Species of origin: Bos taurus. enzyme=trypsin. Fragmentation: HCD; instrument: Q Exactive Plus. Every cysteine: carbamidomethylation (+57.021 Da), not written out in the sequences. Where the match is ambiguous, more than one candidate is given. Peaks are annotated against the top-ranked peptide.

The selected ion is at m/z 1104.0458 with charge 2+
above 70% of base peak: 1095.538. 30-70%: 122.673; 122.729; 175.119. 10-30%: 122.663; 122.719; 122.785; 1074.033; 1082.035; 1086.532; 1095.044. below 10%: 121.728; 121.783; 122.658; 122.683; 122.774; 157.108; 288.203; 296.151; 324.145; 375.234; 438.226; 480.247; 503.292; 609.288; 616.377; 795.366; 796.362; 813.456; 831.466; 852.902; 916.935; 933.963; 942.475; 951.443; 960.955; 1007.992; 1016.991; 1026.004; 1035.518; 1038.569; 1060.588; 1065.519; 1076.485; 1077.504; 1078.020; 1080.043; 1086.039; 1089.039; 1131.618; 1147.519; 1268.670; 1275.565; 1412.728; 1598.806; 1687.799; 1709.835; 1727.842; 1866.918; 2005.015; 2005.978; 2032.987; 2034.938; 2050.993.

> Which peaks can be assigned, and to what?
y1-H2O (157.11); y1 (175.12); y2 (288.20); a2 (296.15); b2 (324.15); y3 (375.23); b3 (480.25); y4 (503.29); b4 (609.29); y5 (616.38); b5 (795.37); b13++ (796.36); y7-H2O (813.46); y7 (831.47); b14++ (852.90); b15++ (916.94); y16-NH3++ (933.96); y16++ (942.48); b16-H2O++ (951.44); b17-H2O++ (1007.99); b17++ (1016.99); y17++ (1035.52); b8 (1076.49); precursor-H2O++ (1095.04); precursor-NH3++ (1095.54); y10 (1131.62); b9 (1147.52); y11 (1268.67); b10 (1275.57); y13 (1412.73); y14 (1598.81); y15-H2O (1709.84); y15 (1727.84); y16-NH3 (1866.92); b17 (2032.99)

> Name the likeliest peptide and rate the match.
* HWREWGSHAQTSQIQSIR - confident, 99%